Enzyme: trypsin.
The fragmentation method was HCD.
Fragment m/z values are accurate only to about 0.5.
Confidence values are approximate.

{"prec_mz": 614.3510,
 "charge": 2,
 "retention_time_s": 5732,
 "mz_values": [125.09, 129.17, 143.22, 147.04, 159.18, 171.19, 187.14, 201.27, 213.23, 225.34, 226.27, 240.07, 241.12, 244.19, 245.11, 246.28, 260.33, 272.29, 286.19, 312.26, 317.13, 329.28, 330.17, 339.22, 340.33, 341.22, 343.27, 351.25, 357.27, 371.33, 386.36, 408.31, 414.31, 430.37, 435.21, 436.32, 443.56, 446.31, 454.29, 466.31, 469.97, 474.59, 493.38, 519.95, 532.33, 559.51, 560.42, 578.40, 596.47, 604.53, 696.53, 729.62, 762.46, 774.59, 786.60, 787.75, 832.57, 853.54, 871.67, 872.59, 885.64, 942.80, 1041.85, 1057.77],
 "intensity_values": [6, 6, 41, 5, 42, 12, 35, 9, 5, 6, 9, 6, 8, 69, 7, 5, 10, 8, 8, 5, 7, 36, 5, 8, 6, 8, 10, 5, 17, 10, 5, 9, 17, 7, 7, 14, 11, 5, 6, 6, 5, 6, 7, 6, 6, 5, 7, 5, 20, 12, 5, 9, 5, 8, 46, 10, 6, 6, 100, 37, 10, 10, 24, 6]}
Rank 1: GLDGVGGLEGLLK (very strong, 99%)
Explained intensity: 25% | Bond coverage: 8 of 12 | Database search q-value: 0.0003 | Protein's organism: Deinococcus radiodurans | Precursor neutral mass: 1226.687 Da | Residues the ladder does not order: G1-L2, G7-L8, G10-L11, L12-K13
Matched peaks:
786.60,y8
143.22,a2
414.31,a5
171.19,b2
443.56,y9^2+
260.33,y2
885.64,y9
942.80,y10
343.27,b4
787.75,y8 isotope
729.62,y7
286.19,b3
430.37,y4
1057.77,y11
129.17,y1-H2O
559.51,y5